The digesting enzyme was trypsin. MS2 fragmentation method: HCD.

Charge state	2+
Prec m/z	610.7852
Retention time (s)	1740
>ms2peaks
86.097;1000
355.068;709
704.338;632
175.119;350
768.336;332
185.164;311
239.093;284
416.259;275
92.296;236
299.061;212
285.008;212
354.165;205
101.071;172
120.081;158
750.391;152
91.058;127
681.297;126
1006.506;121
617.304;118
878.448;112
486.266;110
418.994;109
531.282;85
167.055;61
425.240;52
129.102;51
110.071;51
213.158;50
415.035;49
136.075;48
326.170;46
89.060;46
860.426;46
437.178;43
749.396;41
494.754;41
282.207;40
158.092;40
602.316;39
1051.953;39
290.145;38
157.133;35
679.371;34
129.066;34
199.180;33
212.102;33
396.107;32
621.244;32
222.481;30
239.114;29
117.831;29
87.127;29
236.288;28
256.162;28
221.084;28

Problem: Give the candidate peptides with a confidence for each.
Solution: [-17.0265]-QELVSMLM[+15.9949]DR 0.90; else [-17.0265]-QELVSM[+15.9949]LMDR 0.10
These differ only in where the modification sits.

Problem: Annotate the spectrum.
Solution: y1 +R (175.119); y2 +D (290.145); y3 +M[+15.9949] (437.178); y5 +ML (681.297); y6 +S (768.336); b3 +[-17.0265]-QEL (354.165); y1-NH3 (158.092); y4-CH4SO (486.266); y5-CH4SO (617.304); y6-CH4SO (704.338); a3 (326.170); L/I immonium (86.097); Q immonium (101.071)

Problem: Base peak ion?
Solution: The peak at m/z 86.097 is L/I immonium: the immonium ion of leucine or isoleucine.